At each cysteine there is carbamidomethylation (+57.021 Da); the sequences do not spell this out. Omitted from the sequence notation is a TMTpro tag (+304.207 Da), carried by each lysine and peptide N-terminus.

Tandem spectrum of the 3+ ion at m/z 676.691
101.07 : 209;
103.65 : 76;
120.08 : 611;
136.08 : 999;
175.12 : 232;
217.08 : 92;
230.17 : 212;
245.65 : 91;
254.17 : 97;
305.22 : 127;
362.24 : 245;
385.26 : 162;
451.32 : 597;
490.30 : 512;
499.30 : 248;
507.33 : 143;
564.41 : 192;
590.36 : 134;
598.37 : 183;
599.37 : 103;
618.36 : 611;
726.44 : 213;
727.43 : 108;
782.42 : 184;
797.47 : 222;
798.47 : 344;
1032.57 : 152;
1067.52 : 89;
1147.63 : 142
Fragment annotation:
y1 175.12
y3 385.26
y4 499.30
y5 598.37
y6 726.44
y7 797.47
b1 362.24
b2 490.30
b3 618.36
a3 590.36
int TD 217.08
immonium Q 101.07
immonium F 120.08
immonium Y 136.08
tag ion 305.22
Possible sequences:
#1 GQQYTDSFAQVNPLR, high, 99%
Modified residues: only the fixed ones; Matched intensity: 65%; Cleavages seen: 9 of 14; Neutral mass: 2027.051 Da

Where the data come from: The material is from Mus musculus. Sample conditions: material: medial prefrontal cortex. The proteins had been digested by trypsin. The instrument used was Orbitrap Fusion Lumos.